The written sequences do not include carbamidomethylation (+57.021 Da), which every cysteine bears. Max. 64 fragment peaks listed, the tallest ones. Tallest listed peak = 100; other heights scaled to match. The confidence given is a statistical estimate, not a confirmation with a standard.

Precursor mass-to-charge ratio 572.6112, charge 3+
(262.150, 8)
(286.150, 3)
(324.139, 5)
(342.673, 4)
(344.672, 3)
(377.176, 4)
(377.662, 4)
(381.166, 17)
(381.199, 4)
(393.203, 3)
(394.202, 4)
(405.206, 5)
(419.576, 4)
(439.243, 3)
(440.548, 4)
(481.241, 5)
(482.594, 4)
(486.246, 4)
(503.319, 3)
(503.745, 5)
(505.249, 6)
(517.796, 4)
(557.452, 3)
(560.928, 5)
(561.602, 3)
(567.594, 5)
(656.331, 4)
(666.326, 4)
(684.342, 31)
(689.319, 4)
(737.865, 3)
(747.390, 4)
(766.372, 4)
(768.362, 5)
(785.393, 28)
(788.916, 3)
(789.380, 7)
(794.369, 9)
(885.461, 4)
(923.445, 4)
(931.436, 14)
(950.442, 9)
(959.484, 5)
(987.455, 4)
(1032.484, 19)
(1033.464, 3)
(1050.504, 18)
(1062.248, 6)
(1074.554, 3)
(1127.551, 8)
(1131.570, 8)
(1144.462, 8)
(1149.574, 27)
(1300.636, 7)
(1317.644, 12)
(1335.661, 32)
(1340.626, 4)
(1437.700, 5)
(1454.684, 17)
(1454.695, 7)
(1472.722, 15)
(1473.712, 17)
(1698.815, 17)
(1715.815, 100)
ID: GWHWVGAHTLGHN[+0.9840]SR 0.98
PTMs: deamidation on N13
Molecular formula: C77H106N26O20
Theoretical neutral mass: 1714.8077 Da
Precursor error: +2.4 ppm
Bond coverage: 9 of 14
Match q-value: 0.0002
From protein: N-acetylmuramoyl-L-alanine amidase (PGLYRP2, Q96PD5)
Position in protein: 462-476
Taxon: Homo sapiens
Precursor neutral mass: 1714.812 Da
Annotation:
y2	262.150
y3	377.176
y6	684.342
y6++	342.673
y7	785.393
y7++	393.203
y10	1050.504
y11	1149.574
y12	1335.661
y13	1472.722
b3	381.166
b5	666.326
b7	794.369
b8	931.436
b9	1032.484
b13	1454.684
y7-NH3	768.362
y10-NH3	1033.464
y11-H2O	1131.570
y12-H2O	1317.644
y13-H2O	1454.695
b10-H2O	1127.551
parent	1715.815

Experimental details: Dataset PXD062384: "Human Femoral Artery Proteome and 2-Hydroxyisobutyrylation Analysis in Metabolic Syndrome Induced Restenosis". The sample derives from Homo sapiens. enzyme=trypsin. Spectra were acquired on timsTOF Pro. Note that fragments of known charge are reported as if singly charged.